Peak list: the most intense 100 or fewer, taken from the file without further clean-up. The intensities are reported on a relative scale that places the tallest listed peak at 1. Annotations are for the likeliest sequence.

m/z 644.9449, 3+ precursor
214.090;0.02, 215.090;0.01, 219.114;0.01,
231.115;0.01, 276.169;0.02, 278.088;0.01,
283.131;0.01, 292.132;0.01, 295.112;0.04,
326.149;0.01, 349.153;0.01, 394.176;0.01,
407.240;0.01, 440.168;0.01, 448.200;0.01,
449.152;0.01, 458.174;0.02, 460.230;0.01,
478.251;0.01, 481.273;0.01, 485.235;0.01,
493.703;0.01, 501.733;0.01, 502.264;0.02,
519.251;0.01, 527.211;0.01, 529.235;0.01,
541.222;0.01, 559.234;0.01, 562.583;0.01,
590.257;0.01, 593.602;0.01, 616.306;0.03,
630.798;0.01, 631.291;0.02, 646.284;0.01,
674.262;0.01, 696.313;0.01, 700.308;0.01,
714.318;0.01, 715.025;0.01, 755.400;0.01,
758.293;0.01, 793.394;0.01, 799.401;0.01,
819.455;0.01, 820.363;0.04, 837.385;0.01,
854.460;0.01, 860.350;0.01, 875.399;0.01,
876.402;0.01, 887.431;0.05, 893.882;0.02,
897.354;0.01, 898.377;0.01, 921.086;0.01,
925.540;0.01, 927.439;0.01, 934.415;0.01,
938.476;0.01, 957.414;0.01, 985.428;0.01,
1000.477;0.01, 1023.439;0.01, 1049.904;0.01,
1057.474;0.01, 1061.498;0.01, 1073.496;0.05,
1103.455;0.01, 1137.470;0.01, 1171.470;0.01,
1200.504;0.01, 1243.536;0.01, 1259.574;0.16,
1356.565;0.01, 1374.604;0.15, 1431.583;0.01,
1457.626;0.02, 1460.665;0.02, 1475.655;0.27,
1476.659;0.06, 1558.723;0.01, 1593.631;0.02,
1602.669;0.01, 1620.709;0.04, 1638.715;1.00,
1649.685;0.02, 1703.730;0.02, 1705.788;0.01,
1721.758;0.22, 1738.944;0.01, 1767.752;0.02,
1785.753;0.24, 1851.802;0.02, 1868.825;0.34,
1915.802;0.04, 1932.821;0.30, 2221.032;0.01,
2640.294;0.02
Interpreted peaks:
y2 +TR: 276.169
y4 +PE: 502.264
y5 +N: 616.306
y7 +RD: 887.431
y8²⁺ +D: 501.733
y9 +A: 1073.496
y10 +W: 1259.574
y11 +D: 1374.604
y12 +T: 1475.655
y13 +Y: 1638.715
y14 +M(ox): 1785.753
b2 +FM(ox): 295.112
b3 +Y: 458.174
b11: 1431.583
y4-NH3: 485.235
y8-NH3: 985.428
y12-H2O: 1457.626
y13-H2O: 1620.709
y14-CH4SO: 1721.758
y14-H2O: 1767.752
b2-CH4SO: 231.115
b3-CH4SO: 394.176
b3-H2O: 440.168
parent: 1932.821
y12+i: 1476.659
Top hit: FM(ox)YTDWADRDNPETR 99%
Molecular formula: C83H117N23O29S
Calculated mass: 1931.8108 Da
Share of listed intensity explained: 75%
Cleavages seen: 11 of 14
Observed mass: 1931.813 Da

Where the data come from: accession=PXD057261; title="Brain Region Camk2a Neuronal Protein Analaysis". Sampled organism(s): Mus musculus. Sample details: extract: BONCAT-labelled protein enrichment (DBCO beads). The protein sample was treated with trypsin for digestion. The instrument in this experiment was timsTOF Pro.